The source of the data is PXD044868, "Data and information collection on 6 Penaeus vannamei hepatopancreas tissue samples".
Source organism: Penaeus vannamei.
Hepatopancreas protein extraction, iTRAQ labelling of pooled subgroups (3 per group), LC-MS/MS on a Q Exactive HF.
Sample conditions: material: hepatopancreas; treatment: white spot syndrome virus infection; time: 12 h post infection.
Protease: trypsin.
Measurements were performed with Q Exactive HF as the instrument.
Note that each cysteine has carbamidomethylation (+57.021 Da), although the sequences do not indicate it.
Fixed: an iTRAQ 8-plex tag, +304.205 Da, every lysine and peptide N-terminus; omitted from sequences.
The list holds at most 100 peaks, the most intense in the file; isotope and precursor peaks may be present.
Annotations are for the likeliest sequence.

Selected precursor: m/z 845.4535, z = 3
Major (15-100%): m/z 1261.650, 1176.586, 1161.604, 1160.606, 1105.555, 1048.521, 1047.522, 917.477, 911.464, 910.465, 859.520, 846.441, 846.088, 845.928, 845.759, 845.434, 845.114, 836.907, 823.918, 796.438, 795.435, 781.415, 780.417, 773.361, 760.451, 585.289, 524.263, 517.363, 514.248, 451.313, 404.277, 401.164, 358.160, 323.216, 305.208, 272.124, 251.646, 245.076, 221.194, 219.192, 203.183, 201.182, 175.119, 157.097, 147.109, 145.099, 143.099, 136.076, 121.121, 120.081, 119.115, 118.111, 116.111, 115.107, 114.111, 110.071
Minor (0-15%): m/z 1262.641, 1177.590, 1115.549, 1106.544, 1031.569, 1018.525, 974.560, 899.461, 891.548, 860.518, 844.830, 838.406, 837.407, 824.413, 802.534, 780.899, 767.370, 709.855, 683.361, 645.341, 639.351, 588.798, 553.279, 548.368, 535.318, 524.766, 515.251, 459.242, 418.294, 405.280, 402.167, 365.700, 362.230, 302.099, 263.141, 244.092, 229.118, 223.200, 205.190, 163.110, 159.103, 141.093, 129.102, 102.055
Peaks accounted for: y1 +R 175.119, y5 639.351, y7 +GV 795.435, y8 +D 910.465, y9 +H 1047.522, y9++ 524.263, y11 +TL 1261.650, y14++ +GEI 780.899, b1 +V 404.277, b2 +I 517.363, b5 +GGE 760.451, b6 +V 859.520, b7 +N(deam) 974.560, b8 +G 1031.569, b9 +E 1160.606, internal-GGE 244.092, internal-VN(deam)G 272.124, internal-N(deam)GE 302.099, internal-GEVN(deam) 401.164, immonium E 102.055, immonium H 110.071, immonium Y 136.076, reporter ion 114.111, reporter ion 115.107, reporter ion 116.111, reporter ion 118.111, reporter ion 119.115, reporter ion 121.121, internal-GEVN(deam) isotope 402.167, b1 isotope 405.280, y9++ isotope 524.766, y7 isotope 796.438, b6 isotope 860.518, y8 isotope 911.464, y9 isotope 1048.521, b9 isotope 1161.604
Proposed sequence: VIGGEVN(deam)GEITLHDGVYTVTR - 98%
Error: +2.2 ppm
Share of listed intensity explained: 49%
Bond coverage: 13 of 20
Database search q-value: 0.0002
Organism: Penaeus vannamei
Measured neutral mass: 2533.339 Da